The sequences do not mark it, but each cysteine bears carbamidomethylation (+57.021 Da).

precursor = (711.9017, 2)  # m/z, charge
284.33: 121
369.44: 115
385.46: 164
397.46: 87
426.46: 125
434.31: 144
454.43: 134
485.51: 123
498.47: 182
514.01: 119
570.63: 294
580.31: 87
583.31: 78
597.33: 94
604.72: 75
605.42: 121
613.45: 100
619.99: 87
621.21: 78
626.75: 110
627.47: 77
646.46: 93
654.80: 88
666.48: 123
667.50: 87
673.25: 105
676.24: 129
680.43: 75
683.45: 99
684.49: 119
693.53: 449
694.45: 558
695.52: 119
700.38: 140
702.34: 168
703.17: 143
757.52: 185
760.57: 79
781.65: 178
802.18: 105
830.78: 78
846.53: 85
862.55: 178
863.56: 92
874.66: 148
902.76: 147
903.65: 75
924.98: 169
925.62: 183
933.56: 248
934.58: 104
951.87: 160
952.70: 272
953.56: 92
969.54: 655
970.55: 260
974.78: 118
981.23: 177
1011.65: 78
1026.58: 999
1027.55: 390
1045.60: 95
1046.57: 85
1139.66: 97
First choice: LGLLGPDGSDLPLR (prob. 99%)
Molecular formula: C63H107N17O20
Calculated mass: 1421.7878 Da
Error: +0.7 ppm
Share of listed intensity explained: 45%
Bond coverage: 8 of 13
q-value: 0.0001
Protein match: Aminopeptidase N (CHLRE_17g736650v5, A0A2K3CRF7)
Taxon: Chlamydomonas reinhardtii
Measured neutral mass: 1421.789 Da
Residues the ladder does not order: L1-L3, P6-D7, P12-R14
Peak assignments:
284.33: b3
369.44: a4
385.46: y3
397.46: b4
426.46: a5
454.43: b5
485.51: y9++
498.47: y4
514.01: y10++
570.63: y11++
613.45: y5
666.48: b7
683.45: y6-NH3
700.38: y6
757.52: y7
925.62: b10
969.54: y9
970.55: y9 13C
1026.58: y10
1027.55: y10 13C
1139.66: y11

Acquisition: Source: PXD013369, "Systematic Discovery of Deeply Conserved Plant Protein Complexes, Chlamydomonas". organism=Chlamydomonas reinhardtii. The sample: run type: fraction series; material: whole cells; fraction: 50. Proteins were subjected to digestion with trypsin. Tandem mass spectra were obtained by CID. Fragment masses are of low resolution, good to about 0.5 m/z.